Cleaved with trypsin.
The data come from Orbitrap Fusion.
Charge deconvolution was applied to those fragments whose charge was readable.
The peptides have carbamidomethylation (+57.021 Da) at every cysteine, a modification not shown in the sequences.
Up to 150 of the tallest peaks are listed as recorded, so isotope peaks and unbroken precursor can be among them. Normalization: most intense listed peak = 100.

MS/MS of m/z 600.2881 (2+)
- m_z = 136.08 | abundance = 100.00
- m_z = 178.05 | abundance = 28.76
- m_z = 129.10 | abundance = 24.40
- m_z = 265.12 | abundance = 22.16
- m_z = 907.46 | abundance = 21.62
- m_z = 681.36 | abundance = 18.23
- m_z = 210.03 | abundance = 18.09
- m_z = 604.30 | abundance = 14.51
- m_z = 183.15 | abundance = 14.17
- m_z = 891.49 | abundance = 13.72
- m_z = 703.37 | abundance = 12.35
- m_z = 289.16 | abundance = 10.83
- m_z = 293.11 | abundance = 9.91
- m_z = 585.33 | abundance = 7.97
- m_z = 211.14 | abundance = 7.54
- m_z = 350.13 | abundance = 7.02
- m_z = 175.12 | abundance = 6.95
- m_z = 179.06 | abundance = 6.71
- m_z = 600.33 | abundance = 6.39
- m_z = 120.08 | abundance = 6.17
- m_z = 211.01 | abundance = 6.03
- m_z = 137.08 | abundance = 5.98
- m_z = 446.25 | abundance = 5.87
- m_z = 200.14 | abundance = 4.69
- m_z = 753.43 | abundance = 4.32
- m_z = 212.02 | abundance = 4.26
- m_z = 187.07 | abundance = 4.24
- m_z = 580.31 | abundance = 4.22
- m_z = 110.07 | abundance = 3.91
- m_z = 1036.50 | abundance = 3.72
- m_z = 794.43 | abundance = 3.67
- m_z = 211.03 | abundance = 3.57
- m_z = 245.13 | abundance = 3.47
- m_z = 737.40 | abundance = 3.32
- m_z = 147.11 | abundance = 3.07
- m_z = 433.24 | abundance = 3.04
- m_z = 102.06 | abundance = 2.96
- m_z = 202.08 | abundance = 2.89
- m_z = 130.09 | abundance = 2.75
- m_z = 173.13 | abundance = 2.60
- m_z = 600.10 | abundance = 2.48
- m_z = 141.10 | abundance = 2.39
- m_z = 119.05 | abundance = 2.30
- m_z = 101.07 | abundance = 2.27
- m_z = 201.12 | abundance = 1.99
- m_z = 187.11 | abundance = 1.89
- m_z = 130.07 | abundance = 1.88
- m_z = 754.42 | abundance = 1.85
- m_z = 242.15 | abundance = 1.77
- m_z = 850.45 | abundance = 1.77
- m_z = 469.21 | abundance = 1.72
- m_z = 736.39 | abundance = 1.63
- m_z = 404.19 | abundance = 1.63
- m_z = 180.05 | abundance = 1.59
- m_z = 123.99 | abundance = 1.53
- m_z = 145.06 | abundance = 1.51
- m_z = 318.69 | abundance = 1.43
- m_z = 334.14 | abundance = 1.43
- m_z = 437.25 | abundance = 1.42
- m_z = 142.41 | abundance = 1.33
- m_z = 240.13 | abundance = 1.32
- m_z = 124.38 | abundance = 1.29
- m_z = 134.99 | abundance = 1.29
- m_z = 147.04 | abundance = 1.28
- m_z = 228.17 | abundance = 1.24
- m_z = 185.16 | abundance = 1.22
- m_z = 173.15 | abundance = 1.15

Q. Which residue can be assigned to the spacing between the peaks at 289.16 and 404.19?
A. The two peaks differ by 115.03; this matches aspartate (D), residue mass 115.03.

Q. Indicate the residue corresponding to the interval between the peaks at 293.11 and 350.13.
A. That is a gap of 57.02, so it matches glycine (G) (residue mass 57.02).

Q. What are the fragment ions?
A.
ion	m/z
y1 +R	175.12
y2 +N	289.16
y3 +D	404.19
y5 +SL	604.30
y6 +V	703.37
y7 +F	850.45
y8 +G	907.46
y9 +E	1036.50
b2 +YE	293.11
b3 +G	350.13
a2	265.12
int SL-CO	173.13
int EG	187.07
int VS	187.11
int SL	201.12
int EGF	334.14
imm(E)	102.06
imm(F)	120.08
imm(Y)	136.08
imm(Y) isotope	137.08

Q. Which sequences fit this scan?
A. YEGFVSLDNR
Match probability: 99%

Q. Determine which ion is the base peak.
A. m/z 136.08 is imm(Y): the immonium ion of tyrosine.